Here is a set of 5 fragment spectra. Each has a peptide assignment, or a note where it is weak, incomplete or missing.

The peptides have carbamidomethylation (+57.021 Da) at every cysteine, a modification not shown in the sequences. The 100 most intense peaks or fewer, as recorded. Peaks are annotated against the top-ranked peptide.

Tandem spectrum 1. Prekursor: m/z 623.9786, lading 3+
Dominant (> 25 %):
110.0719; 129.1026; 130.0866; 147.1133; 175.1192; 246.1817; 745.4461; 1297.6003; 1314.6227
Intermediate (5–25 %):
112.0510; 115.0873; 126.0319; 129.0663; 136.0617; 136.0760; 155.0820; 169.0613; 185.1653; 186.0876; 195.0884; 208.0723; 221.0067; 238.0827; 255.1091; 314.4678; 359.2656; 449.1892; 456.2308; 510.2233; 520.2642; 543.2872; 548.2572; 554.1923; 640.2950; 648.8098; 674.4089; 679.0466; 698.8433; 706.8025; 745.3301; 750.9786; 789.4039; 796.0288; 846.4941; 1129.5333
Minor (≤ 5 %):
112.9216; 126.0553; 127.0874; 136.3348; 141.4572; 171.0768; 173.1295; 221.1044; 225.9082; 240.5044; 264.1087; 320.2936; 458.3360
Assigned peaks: no assignments
Match: no reliable match

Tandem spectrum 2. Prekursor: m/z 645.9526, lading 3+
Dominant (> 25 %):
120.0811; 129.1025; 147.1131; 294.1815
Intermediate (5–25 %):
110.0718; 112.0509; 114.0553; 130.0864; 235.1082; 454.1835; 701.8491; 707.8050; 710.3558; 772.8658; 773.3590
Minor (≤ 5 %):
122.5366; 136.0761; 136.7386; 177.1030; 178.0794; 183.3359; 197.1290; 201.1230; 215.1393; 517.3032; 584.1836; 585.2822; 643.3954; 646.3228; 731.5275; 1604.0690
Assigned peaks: no assignments
Match: not identified

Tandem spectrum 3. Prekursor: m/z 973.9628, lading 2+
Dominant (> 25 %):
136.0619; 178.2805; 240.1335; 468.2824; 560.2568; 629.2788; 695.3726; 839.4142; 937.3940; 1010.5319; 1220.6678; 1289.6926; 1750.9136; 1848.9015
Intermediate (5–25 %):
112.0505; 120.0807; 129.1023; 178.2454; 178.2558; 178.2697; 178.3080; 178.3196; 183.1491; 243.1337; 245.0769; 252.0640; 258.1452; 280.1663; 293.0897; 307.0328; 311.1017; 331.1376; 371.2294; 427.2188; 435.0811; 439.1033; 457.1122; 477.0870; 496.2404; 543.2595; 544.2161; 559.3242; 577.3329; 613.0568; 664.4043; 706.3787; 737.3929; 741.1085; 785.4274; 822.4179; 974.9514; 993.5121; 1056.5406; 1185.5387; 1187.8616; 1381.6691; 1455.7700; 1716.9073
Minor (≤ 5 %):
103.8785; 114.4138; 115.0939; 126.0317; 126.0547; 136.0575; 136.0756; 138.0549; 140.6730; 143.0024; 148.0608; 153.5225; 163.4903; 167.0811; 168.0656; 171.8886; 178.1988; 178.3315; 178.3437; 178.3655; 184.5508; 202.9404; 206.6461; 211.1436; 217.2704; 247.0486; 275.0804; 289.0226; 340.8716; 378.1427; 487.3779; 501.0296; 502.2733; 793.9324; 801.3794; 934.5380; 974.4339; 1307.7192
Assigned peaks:
  937.3940 y(7)+
  243.1337 b(2)+ +LE
  371.2294 b(3)+ +K
  468.2824 b(4)+ +P
  1010.5319 b(8)+
  839.4142 y(7)-H3PO4+
  993.5121 b(8)-NH3+
  1381.6691 b(11)-H3PO4+
  543.2595 int(IYHE)
  136.0756 Y immonium
Match: LEKPIYHEQT(ph)CVPPR
Match confidence: 35%

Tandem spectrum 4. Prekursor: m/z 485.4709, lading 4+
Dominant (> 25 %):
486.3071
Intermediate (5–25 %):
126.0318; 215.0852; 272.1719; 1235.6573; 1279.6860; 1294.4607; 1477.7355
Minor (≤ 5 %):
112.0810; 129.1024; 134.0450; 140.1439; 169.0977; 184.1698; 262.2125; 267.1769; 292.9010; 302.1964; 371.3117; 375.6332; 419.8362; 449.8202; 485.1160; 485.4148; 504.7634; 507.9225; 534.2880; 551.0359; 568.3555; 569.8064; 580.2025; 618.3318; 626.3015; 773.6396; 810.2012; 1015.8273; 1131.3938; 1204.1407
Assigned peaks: no assignments
Match: unassigned

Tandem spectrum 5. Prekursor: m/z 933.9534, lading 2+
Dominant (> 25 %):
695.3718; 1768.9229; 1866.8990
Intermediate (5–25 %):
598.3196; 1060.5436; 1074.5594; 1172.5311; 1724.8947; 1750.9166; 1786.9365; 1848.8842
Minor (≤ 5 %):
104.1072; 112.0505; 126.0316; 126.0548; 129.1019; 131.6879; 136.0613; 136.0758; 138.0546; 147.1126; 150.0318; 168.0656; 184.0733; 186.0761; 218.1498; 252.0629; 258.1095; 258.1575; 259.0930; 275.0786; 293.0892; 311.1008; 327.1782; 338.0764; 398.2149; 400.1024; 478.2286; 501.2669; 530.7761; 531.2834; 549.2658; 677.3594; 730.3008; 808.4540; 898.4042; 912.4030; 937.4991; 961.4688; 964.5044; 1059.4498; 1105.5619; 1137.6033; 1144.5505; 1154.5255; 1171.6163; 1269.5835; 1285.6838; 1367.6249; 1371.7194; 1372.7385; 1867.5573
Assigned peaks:
  147.1126 y(1)+ +K
  218.1498 y(2)+ +A
  501.2669 y(5)+ +PGE
  598.3196 y(6)+ +P
  695.3718 y(7)+ +P
  808.4540 y(8)+ +L
  937.4991 y(9)+ +E
  1371.7194 y(13)+
  258.1575 b(2)+ +RT
  1059.4498 b(9)+
  1172.5311 b(10)+ +L
  1269.5835 b(11)+ +P
  129.1019 y(1)-H2O+
  677.3594 y(7)-H2O+
  327.1782 b(3)-H3PO4+
  398.2149 b(4)-H3PO4+
  912.4030 b(8)-H2O+
  961.4688 b(9)-H3PO4+
  1074.5594 b(10)-H3PO4+
  1154.5255 b(10)-H2O+
  1171.6163 b(11)-H3PO4+
  1144.5505 a(10)+
  1866.8990 precursor+
  258.1095 int(GEA)
  478.2286 int(PPPGE)
  549.2658 int(PPPGEA)
  1372.7385 y(13)+ iso1
Match: RTS(ph)ASFSIELPPPGEAK
Match confidence: 70%
Alternatives: RT(ph)SASFSIELPPPGEAK 30%
These differ only in where the modification sits.

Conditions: Species of origin: Exaiptasia diaphana. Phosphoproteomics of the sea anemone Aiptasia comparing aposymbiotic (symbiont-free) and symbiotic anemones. Protease: trypsin. Fragment m/z values are singly charged equivalents where a charge could be assigned, and as recorded otherwise.